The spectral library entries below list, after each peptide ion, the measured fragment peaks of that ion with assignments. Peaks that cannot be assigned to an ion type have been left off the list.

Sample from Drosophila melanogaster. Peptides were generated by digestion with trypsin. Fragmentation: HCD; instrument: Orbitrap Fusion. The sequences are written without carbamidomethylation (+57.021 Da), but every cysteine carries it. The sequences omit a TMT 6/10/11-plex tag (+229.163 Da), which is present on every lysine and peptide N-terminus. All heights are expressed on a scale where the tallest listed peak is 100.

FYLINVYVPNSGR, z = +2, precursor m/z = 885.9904
112.087   7 immonium R-NH3 | 120.081   27 immonium F | 136.075   34 immonium Y
158.092   13 y_1-NH3 | 175.119   21 y_1 | 212.102   17 internal PN
214.118   5 internal NV | 228.134   9 internal IN | 230.170   100 cleaved tag
232.140   8 y_2 | 319.172   7 y_3 | 349.243   23 a_1
356.155   5 internal PNSG | 377.182   10 internal NVY | 377.238   57 b_1
416.188   9 y_4-NH3 | 490.266   6 internal INVY | 504.281   5 internal YLIN
512.306   22 a_2 | 513.241   28 y_5-NH3 | 530.267   42 y_5
540.301   67 b_2 | 625.391   10 a_3 | 629.335   9 y_6
653.385   66 b_3 | 766.468   18 b_4 | 792.398   20 y_7
852.520   7 a_5 | 877.472   5 parent-NH3 2+ | 880.512   59 b_5
891.471   18 y_8 | 951.587   6 a_6 | 979.579   33 b_6
988.484   6 y_9-NH3 | 1005.510   36 y_9 | 1114.648   6 a_7
1118.590   34 y_10 | 1142.639   21 b_7 | 1231.679   24 y_11
1394.737   31 y_12
Conf.: very high, 99%

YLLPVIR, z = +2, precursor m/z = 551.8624
112.087   18 immonium R-NH3 | 136.076   8 immonium Y | 158.092   11 y_1-NH3
169.134   8 internal PV-CO | 175.119   85 y_1 | 197.128   15 internal PV
230.170   50 cleaved tag | 271.176   22 y_2-NH3 | 365.239   12 a_1
393.234   30 b_1 | 467.297   24 y_4-NH3 | 484.324   20 y_4
506.317   56 b_2 | 597.408   12 y_5 | 619.402   100 b_3
710.493   30 y_6 | 787.527   17 a_5 | 815.523   17 b_5
Conf.: high, 95%

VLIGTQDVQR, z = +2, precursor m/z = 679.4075
112.087   3 immonium R-NH3 | 158.092   5 y_1-NH3 | 175.119   30 y_1
230.170   100 cleaved tag | 286.151   5 y_2-NH3 | 301.243   16 a_1
303.177   4 y_2 | 329.238   22 b_1 | 402.245   25 y_3
442.322   19 b_2 | 555.406   12 b_3 | 612.427   8 b_4
670.401   5 parent-H2O 2+ | 713.477   5 b_5 | 803.400   12 y_7
916.484   10 y_8 | 956.561   19 b_7 | 1029.567   19 y_9
Conf.: high, 90%

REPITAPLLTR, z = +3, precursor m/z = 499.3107
112.087   18 immonium R-NH3 | 158.092   17 y_1-NH3 | 175.119   75 y_1
183.149   49 internal PI-CO | 193.639   37 b_1 2+ | 211.144   36 internal PI
215.139   9 internal IT | 230.170   17 cleaved tag | 258.160   29 b_2 2+
259.140   21 y_2-NH3 | 276.166   12 y_2 | 300.197   25 y_5 2+
306.687   31 b_3 2+ | 324.228   12 internal PLL | 363.228   13 b_4 2+
372.224   11 y_3-NH3 | 389.250   26 y_3 | 404.746   17 b_5-H2O 2+
413.752   37 b_5 2+ | 440.265   10 b_6-H2O 2+ | 449.271   63 b_6 2+
502.334   41 y_4 | 554.339   49 b_8 2+ | 582.358   10 y_5-NH3
595.340   18 b_3-NH3 | 599.387   100 y_5 | 670.425   37 y_6
708.424   16 b_4-NH3 | 771.471   58 y_7 | 809.469   11 b_5-NH3
826.500   7 b_5 | 869.540   16 a_6 | 884.557   7 y_8
897.535   18 b_6 | 981.608   35 y_9
Conf.: very high, 99%